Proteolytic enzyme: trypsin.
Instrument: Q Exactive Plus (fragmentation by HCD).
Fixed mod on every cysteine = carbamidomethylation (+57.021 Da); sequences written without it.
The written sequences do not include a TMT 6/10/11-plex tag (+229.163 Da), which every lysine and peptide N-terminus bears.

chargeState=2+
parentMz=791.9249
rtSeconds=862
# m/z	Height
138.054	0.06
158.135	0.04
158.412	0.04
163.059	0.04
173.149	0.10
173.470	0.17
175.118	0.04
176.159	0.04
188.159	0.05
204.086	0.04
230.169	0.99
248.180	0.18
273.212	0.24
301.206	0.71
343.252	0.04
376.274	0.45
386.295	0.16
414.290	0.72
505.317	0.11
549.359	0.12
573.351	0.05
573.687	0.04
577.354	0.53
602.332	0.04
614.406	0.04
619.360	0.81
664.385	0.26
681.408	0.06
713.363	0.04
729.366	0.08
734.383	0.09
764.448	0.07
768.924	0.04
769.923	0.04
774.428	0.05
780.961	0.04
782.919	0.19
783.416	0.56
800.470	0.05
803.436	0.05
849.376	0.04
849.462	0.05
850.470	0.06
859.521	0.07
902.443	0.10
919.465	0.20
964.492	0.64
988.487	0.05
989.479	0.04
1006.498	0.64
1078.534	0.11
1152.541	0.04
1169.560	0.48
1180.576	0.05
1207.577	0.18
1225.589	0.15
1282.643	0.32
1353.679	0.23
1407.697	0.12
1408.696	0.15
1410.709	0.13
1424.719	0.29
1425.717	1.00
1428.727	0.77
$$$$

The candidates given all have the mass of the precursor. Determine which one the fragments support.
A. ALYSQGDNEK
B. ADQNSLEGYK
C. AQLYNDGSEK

Selected: A, ALYSQGDNEK. In terms of matched b and y ions, the counts are 16 for A, 4 for B and 6 for C.

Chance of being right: 99%
Peak assignments:
mz,ion
376.274,y1
505.317,y2
619.360,y3
734.383,y4
919.465,y6
1006.498,y7
1169.560,y8
1282.643,y9
301.206,b1
414.290,b2
577.354,b3
664.385,b4
849.462,b6
964.492,b7
1078.534,b8
1207.577,b9
602.332,y3-NH3
902.443,y6-NH3
988.487,y7-H2O
989.479,y7-NH3
1152.541,y8-NH3
774.428,b5-H2O
273.212,a1
386.295,a2
549.359,a3
782.919,parent-H2O++
783.416,parent-NH3++
230.169,intact tag